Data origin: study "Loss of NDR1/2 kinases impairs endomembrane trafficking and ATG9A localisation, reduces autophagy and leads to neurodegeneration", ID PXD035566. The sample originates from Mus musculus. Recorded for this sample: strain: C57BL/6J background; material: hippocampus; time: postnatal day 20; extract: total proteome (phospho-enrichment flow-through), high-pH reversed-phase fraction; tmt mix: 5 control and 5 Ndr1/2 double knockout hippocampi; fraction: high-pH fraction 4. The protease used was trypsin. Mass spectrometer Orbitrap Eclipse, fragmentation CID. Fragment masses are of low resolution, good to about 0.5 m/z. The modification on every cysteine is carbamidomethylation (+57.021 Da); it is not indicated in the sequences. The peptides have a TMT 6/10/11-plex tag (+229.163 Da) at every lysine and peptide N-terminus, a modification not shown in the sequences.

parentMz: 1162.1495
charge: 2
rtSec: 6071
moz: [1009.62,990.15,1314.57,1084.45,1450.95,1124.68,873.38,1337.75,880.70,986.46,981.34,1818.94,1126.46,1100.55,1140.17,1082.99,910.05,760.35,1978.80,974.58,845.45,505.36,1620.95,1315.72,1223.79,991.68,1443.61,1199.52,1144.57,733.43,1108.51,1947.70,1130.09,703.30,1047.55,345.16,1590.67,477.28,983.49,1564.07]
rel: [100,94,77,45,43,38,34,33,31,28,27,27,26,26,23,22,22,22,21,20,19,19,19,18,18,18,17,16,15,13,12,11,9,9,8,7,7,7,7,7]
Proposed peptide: DCPTGILNVDEFKK (0.99)
Calculated monoisotopic mass: 2322.2862 Da; Share of listed intensity explained: 78%; Backbone bonds with an ion: 12 of 13; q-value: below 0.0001; Protein match: Neuron-specific calcium-binding protein hippocalcin (Hpca, P84075); Position in protein: 37-50; Precursor neutral mass: 2322.284 Da
Peak labels: 733.43 y2, 880.70 y3, 1009.62 y4, 1124.68 y5, 1223.79 y6, 1337.75 y7, 1450.95 y8, 1564.07 y9, 1620.95 y10, 1818.94 y12, 910.05 y12^2, 990.15 y13^2, 345.16 b1, 505.36 b2, 703.30 b4, 760.35 b5, 873.38 b6, 986.46 b7, 1100.55 b8, 1199.52 b9, 1314.57 b10, 1443.61 b11, 1590.67 b12, 974.58 b13^2, 991.68 y4-H2O, 477.28 a2, 845.45 a6, 1315.72 b10 13C